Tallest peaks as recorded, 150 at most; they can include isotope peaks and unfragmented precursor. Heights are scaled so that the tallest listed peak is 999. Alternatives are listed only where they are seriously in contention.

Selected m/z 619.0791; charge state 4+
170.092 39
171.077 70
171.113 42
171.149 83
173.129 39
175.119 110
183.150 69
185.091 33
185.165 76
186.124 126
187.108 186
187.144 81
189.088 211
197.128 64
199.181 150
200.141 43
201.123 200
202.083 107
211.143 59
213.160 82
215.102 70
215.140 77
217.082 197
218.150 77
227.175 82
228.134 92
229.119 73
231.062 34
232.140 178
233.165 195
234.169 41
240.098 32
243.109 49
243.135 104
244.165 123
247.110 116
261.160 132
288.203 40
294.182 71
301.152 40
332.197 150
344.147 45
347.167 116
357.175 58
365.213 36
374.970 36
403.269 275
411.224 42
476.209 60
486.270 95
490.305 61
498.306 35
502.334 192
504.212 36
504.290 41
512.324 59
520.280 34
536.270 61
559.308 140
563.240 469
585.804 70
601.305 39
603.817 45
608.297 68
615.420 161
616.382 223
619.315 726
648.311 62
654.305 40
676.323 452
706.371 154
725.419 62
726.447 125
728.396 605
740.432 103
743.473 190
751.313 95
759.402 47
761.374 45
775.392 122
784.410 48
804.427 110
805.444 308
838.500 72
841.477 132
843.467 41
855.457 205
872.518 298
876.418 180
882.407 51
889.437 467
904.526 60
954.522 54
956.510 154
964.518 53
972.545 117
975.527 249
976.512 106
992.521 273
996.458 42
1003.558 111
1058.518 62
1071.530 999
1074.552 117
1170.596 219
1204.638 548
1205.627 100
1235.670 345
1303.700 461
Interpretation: SELRLELDDVVSNMEQIVK(+57.02)AK - high, 90%
Formula: C105H181N29O37S; Calculated mass: 2472.2894 Da; Error: -0.8 ppm; Explained intensity: 38%; Backbone bonds with an ion: 16 of 20; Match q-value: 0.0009
Peaks accounted for:
mz,ion
189.088,a2
200.141,y2-18
201.123,y2-17
217.082,b2
218.150,y2
301.152,internal-VSN
344.147,internal-LDD
403.269,y3
486.270,b4
502.334,y4
536.270,b9^2+
559.308,y9^2+
585.804,b10^2+
615.420,y5
726.447,y6-17
728.396,b6
743.473,y6
759.402,y13^2+
841.477,b7
872.518,y7
956.510,b8
1003.558,y8
1071.530,b9
1170.596,b10
1204.638,y10
1303.700,y11

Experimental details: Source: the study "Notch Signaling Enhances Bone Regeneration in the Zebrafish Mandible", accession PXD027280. Organism: Danio rerio. enzyme=trypsin. Instrument: Q Exactive HF. Processing: isotope clusters collapsed and converted to charge 1; other peaks left as measured.